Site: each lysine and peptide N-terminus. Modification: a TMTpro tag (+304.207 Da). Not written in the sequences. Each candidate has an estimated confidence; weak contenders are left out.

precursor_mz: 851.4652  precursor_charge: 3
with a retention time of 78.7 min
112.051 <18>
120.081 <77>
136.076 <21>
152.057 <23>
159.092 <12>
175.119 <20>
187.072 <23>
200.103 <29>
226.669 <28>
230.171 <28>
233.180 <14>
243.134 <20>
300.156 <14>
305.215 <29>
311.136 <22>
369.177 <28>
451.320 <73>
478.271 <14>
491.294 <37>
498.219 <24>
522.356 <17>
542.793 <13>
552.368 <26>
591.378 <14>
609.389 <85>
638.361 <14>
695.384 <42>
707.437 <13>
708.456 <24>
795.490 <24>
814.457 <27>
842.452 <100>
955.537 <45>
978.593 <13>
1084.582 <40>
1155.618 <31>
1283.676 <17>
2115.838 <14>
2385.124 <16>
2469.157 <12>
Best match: WFGFLEAQQAFQSVGTK
Confidence: very high, 99%
Modifications: only the fixed ones
Elemental formula: C108[13C]14H180N24[15N]4O31
Monoisotopic mass: 2551.3720 Da
Share of listed intensity explained: 67%
Bonds covered: 13 of 16
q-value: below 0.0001
From protein: Bifunctional glutamate/proline--tRNA ligase (EPRS1, P07814)
Location: 150-166
Species: Homo sapiens
Order not fixed by the main ion series: Q9-Q12
Interpreted peaks:
| m/z | ion |
|---|---|
| 451.32 | y1 |
| 552.37 | y2 |
| 609.39 | y3 |
| 708.46 | y4 |
| 795.49 | y5 |
| 491.29 | b1 |
| 638.36 | b2 |
| 695.38 | b3 |
| 842.45 | b4 |
| 955.54 | b5 |
| 1084.58 | b6 |
| 1155.62 | b7 |
| 1283.68 | b8 |
| 591.38 | y3-H2O |
| 814.46 | a4 |
| 200.10 | int AQ |
| 243.13 | int LE |
| 120.08 | imm. F |
| 159.09 | imm. W |
| 305.22 | cleaved tag |

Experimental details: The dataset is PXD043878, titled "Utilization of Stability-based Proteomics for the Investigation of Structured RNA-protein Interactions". Source organism: Homo sapiens. Sample conditions: strain: LNCaP; material: nuclear lysate. Digestion of the proteins employed trypsin. Instrument and fragmentation method: Orbitrap Exploris 480, HCD.